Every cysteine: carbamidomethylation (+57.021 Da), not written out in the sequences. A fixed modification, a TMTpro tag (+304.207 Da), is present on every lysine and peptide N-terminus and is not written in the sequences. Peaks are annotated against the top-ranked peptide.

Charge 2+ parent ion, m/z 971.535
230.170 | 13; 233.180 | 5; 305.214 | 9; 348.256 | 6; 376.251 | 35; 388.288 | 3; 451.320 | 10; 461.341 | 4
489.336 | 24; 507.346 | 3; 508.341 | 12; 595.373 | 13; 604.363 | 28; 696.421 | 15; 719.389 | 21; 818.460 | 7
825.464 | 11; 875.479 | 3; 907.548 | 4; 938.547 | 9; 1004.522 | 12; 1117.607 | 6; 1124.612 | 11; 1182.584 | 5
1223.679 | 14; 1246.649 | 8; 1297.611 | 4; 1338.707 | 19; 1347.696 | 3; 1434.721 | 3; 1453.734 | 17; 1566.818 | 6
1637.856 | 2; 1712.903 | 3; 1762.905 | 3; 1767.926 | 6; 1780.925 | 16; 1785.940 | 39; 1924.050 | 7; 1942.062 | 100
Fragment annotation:
- 305.21: intact tag
- 348.26: a1
- 376.25: b1
- 451.32: y1
- 461.34: a2
- 489.34: b2
- 508.34: y2
- 595.37: y3
- 604.36: b3
- 696.42: y4
- 719.39: b4
- 818.46: b5
- 825.46: y5
- 875.48: b6
- 938.55: y6
- 1004.52: b7
- 1117.61: b8
- 1124.61: y8
- 1223.68: y9
- 1246.65: b9
- 1338.71: y10
- 1347.70: b10
- 1434.72: b11
- 1453.73: y11
- 1566.82: y12
- 1942.06: p
Candidates:
1. AIN[Deamidated]DVGEIETSGK, 0.99
Formula: C71[13C]14H142N16[15N]4O30
Calculated monoisotopic mass: 1941.0552 Da
Intensity explained: 78%
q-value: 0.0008
Source protein: Titin (TTN, A0A9F5I8Y1)
Organism: Python bivittatus
Neutral mass: 1941.055 Da
Stretches of unproven order: none

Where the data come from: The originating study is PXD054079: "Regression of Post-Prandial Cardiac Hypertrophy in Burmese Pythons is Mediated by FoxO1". organism=Python bivittatus. Sample details: material: heart ventricle tissue; mixed: pooled feeding timepoints (TMT multiplex). Enzyme used for proteolysis: trypsin. The instrument in this experiment was Q Exactive HF-X. Fragment peaks have been charge-reduced to 1+ wherever their charge could be determined.